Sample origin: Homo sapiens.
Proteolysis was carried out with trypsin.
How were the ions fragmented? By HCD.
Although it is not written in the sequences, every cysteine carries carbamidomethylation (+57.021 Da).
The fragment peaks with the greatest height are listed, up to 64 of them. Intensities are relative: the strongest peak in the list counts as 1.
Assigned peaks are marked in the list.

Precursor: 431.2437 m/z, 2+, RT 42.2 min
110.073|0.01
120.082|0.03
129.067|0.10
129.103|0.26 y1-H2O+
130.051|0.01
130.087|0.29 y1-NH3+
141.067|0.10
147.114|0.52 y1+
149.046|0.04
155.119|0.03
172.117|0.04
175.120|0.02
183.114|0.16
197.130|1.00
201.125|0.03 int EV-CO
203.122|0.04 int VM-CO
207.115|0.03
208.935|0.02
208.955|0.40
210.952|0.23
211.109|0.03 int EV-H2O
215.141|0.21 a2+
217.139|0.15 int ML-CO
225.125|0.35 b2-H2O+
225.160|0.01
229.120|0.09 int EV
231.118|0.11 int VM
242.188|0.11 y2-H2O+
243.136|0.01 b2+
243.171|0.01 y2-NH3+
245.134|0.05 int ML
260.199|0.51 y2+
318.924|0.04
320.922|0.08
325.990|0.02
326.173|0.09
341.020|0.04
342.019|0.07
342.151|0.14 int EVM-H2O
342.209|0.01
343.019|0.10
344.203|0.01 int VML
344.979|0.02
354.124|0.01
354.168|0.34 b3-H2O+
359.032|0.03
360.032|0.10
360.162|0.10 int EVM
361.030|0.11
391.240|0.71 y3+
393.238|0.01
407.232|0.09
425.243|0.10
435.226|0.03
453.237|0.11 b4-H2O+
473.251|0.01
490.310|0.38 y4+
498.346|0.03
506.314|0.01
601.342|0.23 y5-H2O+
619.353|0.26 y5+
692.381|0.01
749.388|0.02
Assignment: ELEVMLK
Probability: 0.99
Precursor error: +5.9 ppm; Explained intensity: 61%; Backbone bonds with an ion: 5 of 6; Source protein: Coiled-coil domain-containing protein 180 (CCDC180, Q9P1Z9); Location: 381-387